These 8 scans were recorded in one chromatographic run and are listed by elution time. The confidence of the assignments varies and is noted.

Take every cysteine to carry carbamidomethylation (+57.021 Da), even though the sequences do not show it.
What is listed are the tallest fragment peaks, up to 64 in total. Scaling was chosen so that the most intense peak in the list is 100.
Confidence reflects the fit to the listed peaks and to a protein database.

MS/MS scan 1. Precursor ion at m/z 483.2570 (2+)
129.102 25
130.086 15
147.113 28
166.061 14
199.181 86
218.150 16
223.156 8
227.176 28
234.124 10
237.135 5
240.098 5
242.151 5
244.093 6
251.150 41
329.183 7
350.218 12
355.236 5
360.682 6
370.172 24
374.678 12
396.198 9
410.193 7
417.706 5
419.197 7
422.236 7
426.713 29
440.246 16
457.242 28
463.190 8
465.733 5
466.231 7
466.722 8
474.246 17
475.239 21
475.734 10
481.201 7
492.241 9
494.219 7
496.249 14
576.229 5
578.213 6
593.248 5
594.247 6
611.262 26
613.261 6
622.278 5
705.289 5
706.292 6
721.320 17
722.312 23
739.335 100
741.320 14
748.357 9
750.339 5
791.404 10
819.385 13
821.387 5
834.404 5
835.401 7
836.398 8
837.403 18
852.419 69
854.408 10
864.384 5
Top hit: ILQDQQAK, carrying a sodium ion in place of a proton (+21.982 Da) at an undetermined site
Confidence: 0.90
Fragment matches: 129.102 [y1-H2O+]; 130.086 [y1-NH3+]; 147.113 [y1+]; 199.181 [a2+]; 218.150 [y2+]; 227.176 [b2+]; 242.151 [int. LQ]; 329.183 [y3-NH3+]; 355.236 [b3+]; 370.172 [y6++]; 417.706 [y7-H2O++]; 426.713 [y7++]; 457.242 [y4-NH3+]; 474.246 [p-H2O++]; 492.241 [b4+]; 594.247 [y5-NH3+]; 721.320 [y6-H2O+]; 722.312 [y6-NH3+]; 739.335 [y6+]; 748.357 [b6+]; 834.404 [y7-H2O+]; 835.401 [y7-NH3+]; 852.419 [y7+]

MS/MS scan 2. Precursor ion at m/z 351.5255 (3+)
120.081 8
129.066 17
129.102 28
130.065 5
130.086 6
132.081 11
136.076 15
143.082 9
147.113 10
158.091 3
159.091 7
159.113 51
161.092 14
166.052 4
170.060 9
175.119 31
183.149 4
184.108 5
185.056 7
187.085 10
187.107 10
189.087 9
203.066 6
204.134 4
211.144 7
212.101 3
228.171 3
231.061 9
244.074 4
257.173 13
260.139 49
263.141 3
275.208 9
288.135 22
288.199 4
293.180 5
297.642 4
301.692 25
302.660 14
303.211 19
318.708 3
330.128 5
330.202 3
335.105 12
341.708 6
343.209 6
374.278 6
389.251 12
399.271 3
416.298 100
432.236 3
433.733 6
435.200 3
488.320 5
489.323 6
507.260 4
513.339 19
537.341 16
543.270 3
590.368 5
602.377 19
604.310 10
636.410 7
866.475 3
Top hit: SVN[+0.9840]DVYVKK
Confidence: 0.90
Calculated monoisotopic mass: 1051.5550 Da
Fragment matches: 129.102 [y1-H2O+]; 130.086 [y1-NH3+]; 136.076 [Y immonium]; 147.113 [y1+]; 159.113 [a2+]; 187.107 [b2+]; 275.208 [y2+]; 318.708 [y5++]; 374.278 [y3+]; 433.733 [y7++]; 537.341 [y4+]; 636.410 [y5+]; 866.475 [y7+]

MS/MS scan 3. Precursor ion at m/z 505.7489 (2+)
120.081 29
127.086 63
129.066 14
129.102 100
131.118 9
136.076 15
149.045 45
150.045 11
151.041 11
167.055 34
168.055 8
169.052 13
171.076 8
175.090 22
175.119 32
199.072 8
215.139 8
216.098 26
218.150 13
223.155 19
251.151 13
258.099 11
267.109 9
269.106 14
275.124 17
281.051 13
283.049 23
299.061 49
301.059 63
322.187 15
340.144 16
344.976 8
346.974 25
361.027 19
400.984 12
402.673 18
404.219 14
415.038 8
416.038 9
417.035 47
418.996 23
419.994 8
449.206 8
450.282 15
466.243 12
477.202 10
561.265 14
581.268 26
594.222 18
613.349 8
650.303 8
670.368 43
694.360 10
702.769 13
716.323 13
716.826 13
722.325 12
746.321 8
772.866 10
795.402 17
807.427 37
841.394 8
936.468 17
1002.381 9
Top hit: TNTIDYQR
Confidence: 0.85
Other contenders: other (prob. 0.15)
Calculated monoisotopic mass: 1009.4829 Da
Fragment matches: 136.076 [Y immonium]; 175.119 [y1+]; 199.072 [b2-NH3+]; 216.098 [b2+]; 466.243 [y3+]; 581.268 [y4+]; 694.360 [y5+]; 795.402 [y6+]

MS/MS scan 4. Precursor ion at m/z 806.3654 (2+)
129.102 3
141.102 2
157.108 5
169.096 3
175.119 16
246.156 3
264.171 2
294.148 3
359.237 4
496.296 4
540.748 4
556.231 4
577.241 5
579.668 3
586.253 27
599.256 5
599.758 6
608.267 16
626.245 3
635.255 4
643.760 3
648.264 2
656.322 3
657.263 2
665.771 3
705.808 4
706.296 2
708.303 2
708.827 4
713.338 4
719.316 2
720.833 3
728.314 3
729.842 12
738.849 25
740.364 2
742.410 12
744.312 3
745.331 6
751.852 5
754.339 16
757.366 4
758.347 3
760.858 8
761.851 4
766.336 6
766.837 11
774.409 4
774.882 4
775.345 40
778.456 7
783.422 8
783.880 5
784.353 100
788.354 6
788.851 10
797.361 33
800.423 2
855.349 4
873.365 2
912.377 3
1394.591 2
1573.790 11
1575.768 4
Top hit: APIDKYETCHLAR + a calcium ion in place of two protons (+37.947 Da) (site open)
Confidence: 0.90
Fragment matches: 141.102 [a2+]; 157.108 [y1-H2O+]; 169.096 [b2+]; 175.119 [y1+]; 246.156 [y2+]; 264.171 [b3-H2O+]; 359.237 [y3+]; 496.296 [y4+]; 599.256 [y9-H2O++]; 599.758 [y9-NH3++]; 608.267 [y9++]; 656.322 [y5+]; 657.263 [y10-NH3++]; 665.771 [y10++]; 719.316 [b12++]; 740.364 [y6-NH3+]; 757.366 [y6+]; 761.851 [y12-H2O++]; 797.361 [p-H2O++]; 855.349 [b7+]

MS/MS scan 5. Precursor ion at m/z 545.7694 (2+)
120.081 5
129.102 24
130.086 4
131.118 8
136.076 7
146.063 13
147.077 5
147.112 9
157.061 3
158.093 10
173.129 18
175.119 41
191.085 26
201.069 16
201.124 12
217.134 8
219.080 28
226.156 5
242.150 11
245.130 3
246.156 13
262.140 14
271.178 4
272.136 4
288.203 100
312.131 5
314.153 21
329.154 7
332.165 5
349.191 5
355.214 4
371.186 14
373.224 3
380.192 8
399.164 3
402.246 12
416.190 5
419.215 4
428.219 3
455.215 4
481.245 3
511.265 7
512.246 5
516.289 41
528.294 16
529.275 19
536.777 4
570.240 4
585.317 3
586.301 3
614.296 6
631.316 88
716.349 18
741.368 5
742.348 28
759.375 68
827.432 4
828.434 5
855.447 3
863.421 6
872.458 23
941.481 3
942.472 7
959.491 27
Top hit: MSLQN[+0.9840]NGVAR
Confidence: 0.90
Other contenders: MSLQNN[+0.9840]GVAR (prob. 0.05)
The site of the modification is ambiguous.
Calculated monoisotopic mass: 1089.5237 Da
Fragment matches, taking the likeliest candidate: 158.093 [y1-NH3+]; 173.129 [int. SL-CO]; 175.119 [y1+]; 191.085 [a2+]; 201.069 [b2-H2O+]; 201.124 [int. SL]; 219.080 [b2+]; 242.150 [int. LQ]; 246.156 [y2+]; 314.153 [b3-H2O+]; 332.165 [b3+]; 380.192 [y7++]; 402.246 [y4+]; 428.219 [y8-NH3++]; 516.289 [y5+]; 631.316 [y6+]; 742.348 [y7-NH3+]; 759.375 [y7+]; 872.458 [y8+]; 941.481 [y9-H2O+]; 942.472 [y9-NH3+]; 959.491 [y9+]

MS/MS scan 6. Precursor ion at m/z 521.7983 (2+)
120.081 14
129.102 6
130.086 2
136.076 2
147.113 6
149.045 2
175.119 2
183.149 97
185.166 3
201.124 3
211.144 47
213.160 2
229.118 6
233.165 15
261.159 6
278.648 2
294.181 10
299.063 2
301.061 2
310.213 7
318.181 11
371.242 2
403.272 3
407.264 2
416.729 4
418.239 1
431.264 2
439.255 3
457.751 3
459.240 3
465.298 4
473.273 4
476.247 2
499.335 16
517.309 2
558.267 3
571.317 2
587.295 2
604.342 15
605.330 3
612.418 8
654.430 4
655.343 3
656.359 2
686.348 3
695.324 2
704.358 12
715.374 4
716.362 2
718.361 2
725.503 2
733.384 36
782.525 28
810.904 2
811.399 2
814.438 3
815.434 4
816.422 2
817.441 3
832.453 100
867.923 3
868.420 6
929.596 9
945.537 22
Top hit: PIVESVRDK
Confidence: 0.99
Calculated monoisotopic mass: 1041.5819 Da | Specificity: one end was not made by the enzyme
Fragment matches: 129.102 [y1-H2O+]; 130.086 [y1-NH3+]; 147.113 [y1+]; 183.149 [a2+]; 185.166 [int. IV-CO]; 201.124 [int. VE-CO]; 211.144 [b2+]; 213.160 [int. IV]; 229.118 [int. VE]; 310.213 [b3+]; 416.729 [y7++]; 418.239 [y3+]; 439.255 [b4+]; 473.273 [y8++]; 517.309 [y4+]; 604.342 [y5+]; 715.374 [y6-H2O+]; 716.362 [y6-NH3+]; 733.384 [y6+]; 814.438 [y7-H2O+]; 832.453 [y7+]; 945.537 [y8+]

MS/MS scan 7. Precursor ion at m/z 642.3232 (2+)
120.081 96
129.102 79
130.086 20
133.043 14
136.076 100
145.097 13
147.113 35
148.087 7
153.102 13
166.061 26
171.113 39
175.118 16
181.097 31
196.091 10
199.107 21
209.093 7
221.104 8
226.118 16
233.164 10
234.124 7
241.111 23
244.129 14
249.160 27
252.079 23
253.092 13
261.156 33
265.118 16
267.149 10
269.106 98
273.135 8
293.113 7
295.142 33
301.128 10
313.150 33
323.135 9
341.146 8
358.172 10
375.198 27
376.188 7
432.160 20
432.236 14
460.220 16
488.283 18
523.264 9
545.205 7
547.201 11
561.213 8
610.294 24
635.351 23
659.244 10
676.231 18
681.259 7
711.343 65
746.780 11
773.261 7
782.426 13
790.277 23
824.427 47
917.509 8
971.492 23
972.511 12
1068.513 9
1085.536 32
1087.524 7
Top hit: [+26.0157]-ATNFLTSGYQR
Confidence: 0.85
Other contenders: other (prob. 0.15)
Calculated monoisotopic mass: 1282.6306 Da
Fragment matches: 120.081 [F immonium]; 136.076 [Y immonium]; 171.113 [a2+]; 175.118 [y1+]; 181.097 [b2-H2O+]; 199.107 [b2+]; 295.142 [b3-H2O+]; 313.150 [b3+]; 460.220 [b4+]; 523.264 [y4+]; 610.294 [y5+]; 711.343 [y6+]; 824.427 [y7+]; 971.492 [y8+]; 1068.513 [y9-NH3+]; 1085.536 [y9+]

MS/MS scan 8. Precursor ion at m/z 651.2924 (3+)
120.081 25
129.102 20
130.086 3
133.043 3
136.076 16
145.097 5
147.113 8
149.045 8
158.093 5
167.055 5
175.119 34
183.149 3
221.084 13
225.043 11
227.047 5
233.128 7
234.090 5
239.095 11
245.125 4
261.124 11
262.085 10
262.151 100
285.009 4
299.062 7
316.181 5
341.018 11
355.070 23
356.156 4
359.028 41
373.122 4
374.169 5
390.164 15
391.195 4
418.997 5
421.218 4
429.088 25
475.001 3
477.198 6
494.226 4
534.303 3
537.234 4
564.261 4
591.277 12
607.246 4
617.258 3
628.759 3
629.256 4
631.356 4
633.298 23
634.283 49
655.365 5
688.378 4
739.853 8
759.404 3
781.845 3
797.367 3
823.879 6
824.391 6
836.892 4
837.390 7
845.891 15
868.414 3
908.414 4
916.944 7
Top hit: TCPDCPTVIDLNGPQVK and a potassium ion in place of a proton (+37.956 Da), position not fixed by the fragments
Confidence: 0.35
Other contenders: other (prob. 0.65)
Fragment matches: 129.102 [y1-H2O+]; 130.086 [y1-NH3+]; 133.043 [C(cam) immonium]; 147.113 [y1+]; 234.090 [a2+]; 262.085 [b2+]; 564.261 [y15+++]; 739.853 [y13++]; 797.367 [y14++]; 836.892 [y15-H2O++]; 837.390 [y15-NH3++]; 845.891 [y15++]; 908.414 [y8+]

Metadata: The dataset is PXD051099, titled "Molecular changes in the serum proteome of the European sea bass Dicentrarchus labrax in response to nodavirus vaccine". The sample under study is from Dicentrarchus labrax. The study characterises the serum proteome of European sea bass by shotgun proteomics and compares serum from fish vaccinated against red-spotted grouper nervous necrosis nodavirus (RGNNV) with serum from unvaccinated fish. Recorded for this sample: material: blood serum. The enzyme used for digestion was trypsin. Which instrument? Orbitrap Exploris 480.